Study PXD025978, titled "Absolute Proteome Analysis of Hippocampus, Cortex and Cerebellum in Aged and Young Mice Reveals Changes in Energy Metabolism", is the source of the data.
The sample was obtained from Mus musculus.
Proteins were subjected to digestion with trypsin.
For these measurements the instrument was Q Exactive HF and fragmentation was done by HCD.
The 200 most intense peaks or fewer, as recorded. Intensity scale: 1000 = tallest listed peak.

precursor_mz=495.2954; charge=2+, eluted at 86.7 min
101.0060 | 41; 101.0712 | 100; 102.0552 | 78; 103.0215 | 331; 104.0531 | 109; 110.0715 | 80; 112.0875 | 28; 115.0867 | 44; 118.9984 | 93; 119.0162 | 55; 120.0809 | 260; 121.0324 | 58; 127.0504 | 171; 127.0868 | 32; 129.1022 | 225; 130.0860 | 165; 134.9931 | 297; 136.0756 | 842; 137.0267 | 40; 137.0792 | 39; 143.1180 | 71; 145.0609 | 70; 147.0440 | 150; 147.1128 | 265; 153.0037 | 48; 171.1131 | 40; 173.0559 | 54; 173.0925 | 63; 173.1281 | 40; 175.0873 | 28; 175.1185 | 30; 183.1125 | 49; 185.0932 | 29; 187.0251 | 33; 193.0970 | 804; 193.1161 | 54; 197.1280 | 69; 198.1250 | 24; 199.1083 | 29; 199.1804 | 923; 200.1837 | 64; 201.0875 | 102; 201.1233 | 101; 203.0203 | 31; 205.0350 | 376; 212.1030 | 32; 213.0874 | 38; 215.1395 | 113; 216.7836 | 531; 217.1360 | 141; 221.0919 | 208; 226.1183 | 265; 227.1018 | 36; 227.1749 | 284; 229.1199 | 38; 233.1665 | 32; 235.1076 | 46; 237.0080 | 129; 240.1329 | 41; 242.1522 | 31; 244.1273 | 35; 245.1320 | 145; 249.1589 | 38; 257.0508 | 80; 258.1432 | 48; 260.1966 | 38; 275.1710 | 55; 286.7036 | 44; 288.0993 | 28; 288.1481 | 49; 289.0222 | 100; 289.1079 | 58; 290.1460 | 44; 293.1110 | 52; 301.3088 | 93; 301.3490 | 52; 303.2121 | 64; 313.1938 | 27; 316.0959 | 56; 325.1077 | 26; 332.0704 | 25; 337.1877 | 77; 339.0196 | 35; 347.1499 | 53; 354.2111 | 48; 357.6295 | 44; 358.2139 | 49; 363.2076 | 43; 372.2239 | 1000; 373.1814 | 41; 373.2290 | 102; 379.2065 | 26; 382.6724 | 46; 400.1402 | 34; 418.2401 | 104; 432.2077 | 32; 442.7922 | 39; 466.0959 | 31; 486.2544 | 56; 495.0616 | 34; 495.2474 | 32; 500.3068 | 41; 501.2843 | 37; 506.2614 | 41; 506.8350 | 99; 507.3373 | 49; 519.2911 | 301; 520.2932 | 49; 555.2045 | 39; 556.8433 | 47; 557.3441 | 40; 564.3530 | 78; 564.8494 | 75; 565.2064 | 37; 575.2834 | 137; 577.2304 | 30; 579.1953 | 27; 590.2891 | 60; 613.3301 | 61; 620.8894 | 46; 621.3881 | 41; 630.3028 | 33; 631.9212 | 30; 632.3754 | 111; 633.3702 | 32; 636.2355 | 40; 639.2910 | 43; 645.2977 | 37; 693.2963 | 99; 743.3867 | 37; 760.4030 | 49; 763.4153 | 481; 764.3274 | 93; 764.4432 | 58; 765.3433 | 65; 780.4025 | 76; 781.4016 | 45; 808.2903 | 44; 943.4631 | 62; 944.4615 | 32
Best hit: LIMLFPQK - confident
PTMs: none; Chemical formula: C48H80N10O10S; Calculated monoisotopic mass: 988.5780 Da; Precursor neutral mass: 988.576 Da
Interpreted peaks: 372.2239 -> y3, 199.1804 -> a2, 763.4153 -> y6, 519.2911 -> y4, 227.1749 -> b2, 147.1128 -> y1, 120.0809 -> immonium F, 129.1022 -> y1-H2O, 130.0860 -> y1-NH3, 632.3754 -> y5, 104.0531 -> immonium M, 373.2290 -> y3 isotope, 101.0712 -> immonium Q, 200.1837 -> a2 isotope, 275.1710 -> y2, 358.2139 -> b3, 520.2932 -> y4 isotope, 258.1432 -> y2-NH3, 354.2111 -> y3-H2O, 501.2843 -> y4-H2O
Looks chimeric with: GDYFRYLAEVACGDDRK/4 at m/z 495.23, with 173.0559 -> b2, 303.2121 -> y2, 418.2401 -> y3, 590.2891 -> y5, 639.2910 -> b5, 693.2963 -> y6